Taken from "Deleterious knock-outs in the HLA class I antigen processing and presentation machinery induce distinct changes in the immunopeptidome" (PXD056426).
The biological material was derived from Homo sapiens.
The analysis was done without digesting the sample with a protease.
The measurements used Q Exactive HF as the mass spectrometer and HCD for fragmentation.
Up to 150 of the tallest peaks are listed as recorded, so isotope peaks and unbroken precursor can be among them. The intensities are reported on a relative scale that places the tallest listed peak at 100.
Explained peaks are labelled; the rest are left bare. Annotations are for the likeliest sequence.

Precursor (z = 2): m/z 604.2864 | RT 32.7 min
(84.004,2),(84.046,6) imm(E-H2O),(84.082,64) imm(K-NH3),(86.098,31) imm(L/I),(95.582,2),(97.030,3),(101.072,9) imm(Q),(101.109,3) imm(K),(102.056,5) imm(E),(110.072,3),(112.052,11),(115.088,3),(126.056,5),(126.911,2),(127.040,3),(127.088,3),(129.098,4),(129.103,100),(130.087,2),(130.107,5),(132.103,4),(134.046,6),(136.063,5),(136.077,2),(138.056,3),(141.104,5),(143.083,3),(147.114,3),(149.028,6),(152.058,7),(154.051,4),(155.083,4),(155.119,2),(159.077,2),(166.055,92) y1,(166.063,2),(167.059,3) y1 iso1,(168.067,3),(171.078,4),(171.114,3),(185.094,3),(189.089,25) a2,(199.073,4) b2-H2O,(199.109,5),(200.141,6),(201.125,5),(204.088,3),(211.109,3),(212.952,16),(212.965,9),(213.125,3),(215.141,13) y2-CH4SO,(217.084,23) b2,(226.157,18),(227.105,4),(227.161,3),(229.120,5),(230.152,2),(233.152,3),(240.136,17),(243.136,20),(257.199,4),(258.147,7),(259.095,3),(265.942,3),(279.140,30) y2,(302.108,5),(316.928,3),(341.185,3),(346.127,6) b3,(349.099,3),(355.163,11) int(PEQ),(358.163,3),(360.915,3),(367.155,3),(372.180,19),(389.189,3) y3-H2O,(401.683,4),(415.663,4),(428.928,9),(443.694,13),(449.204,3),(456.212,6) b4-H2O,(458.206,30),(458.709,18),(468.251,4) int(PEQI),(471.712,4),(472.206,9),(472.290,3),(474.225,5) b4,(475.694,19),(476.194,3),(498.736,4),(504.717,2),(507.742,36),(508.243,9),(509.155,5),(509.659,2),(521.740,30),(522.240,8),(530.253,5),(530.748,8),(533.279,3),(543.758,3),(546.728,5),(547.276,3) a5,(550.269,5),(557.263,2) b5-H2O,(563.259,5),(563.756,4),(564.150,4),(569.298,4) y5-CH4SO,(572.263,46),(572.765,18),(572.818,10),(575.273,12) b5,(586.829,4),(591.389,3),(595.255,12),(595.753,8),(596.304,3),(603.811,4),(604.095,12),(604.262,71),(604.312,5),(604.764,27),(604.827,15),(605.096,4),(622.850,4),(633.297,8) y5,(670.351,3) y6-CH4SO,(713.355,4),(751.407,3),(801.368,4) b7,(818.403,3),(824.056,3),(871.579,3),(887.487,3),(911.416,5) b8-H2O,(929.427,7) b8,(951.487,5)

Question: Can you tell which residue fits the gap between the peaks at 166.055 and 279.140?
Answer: The step is 113.085; leucine or isoleucine (L/I) has residue mass 113.084 and matches it.

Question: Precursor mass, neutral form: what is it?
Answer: Result 1206.558 Da; calc: (m/z − 1.00728) × 2.

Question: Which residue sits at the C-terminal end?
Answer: M, that is, methionine.

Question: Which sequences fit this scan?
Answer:
1. SEEKTPEQIM[Oxidation] (99%)

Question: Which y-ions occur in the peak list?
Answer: y1, y2 and y5.

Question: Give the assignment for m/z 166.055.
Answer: Peak m/z 166.055 -> y1: the last residue (M), charge 1+.

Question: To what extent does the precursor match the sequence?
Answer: Calculation gives m/z 604.2792, hence an error of +11.9 ppm.

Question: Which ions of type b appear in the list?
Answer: b2, b3, b4, b5, b7 and b8.